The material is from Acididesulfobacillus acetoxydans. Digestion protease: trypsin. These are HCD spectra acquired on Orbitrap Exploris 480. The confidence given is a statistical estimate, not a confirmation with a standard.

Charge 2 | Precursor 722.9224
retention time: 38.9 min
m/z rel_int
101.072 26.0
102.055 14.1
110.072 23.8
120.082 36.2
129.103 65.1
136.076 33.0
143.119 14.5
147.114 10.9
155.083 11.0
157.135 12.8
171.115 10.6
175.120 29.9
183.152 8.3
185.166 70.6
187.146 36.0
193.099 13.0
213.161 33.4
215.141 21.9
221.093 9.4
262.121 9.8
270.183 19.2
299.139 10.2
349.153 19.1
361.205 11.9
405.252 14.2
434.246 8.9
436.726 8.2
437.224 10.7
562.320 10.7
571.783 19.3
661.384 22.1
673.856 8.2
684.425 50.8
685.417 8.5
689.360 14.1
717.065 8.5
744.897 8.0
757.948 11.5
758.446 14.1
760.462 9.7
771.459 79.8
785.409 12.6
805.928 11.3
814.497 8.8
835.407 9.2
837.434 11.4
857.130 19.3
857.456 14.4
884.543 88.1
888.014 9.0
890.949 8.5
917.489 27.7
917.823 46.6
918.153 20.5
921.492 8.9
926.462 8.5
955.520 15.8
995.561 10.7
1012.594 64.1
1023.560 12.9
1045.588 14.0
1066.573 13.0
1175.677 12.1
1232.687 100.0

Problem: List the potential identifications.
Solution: LVGYQLSPLLWR - 0.99

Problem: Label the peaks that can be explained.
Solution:
imm Q: 101.072
imm Y: 136.076
y1: 175.120
a2: 185.166
internal GY-CO: 193.099
b2: 213.161
internal GY: 221.093
b3: 270.183
internal GYQ: 349.153
y2: 361.205
y5: 684.425
y6: 771.459
y7: 884.543
y8: 1012.594
y9: 1175.677
y10: 1232.687

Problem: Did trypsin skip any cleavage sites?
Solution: None were missed.

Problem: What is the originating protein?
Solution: DNA topoisomerase 1 (topA, A0A8S0X0G0), residues 145 to 156.